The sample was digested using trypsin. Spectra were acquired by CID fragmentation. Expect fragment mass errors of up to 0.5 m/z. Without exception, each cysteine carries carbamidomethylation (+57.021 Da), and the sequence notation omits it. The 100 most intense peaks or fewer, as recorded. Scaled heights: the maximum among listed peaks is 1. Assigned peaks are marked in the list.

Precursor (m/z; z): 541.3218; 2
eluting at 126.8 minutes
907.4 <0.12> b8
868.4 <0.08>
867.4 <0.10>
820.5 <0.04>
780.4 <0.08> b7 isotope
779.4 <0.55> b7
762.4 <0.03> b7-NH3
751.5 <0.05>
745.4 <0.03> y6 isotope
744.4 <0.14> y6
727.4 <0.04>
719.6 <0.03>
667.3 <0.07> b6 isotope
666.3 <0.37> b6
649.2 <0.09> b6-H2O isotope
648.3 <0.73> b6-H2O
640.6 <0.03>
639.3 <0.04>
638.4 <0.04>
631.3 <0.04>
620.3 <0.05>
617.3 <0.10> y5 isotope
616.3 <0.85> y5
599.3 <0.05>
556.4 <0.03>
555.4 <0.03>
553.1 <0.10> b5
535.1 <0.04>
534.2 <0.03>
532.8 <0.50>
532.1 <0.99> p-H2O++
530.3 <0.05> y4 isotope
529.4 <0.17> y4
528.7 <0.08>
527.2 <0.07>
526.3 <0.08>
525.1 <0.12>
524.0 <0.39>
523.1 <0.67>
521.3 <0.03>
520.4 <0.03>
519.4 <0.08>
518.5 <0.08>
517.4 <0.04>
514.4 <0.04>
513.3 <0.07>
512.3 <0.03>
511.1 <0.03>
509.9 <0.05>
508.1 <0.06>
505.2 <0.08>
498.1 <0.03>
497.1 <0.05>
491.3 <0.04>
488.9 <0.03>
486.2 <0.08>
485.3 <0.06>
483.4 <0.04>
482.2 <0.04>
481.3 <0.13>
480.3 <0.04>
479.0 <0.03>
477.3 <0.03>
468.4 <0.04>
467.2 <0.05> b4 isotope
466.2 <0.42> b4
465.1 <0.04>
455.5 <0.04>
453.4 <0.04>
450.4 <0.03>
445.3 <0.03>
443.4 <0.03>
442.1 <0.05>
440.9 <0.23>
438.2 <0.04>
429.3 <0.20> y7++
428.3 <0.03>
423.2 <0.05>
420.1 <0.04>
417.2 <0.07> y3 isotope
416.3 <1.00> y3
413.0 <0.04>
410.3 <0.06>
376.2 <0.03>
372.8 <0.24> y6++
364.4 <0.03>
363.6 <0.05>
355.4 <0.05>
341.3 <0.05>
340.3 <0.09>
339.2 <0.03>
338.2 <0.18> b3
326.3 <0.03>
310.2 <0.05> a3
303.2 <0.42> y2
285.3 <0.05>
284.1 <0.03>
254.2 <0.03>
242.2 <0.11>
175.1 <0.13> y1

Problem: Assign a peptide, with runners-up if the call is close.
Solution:
#1 [Gln->pyro-Glu]-QLLQSIIQR, probability 99%

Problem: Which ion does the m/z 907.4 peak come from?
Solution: The peak at m/z 907.4 is the ion b8, which here means the first 8 residues (QLLQSIIQ), charge 1+.

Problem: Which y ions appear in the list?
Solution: y1, y2, y3, y4, y5, y6 and y7.

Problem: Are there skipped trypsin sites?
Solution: No.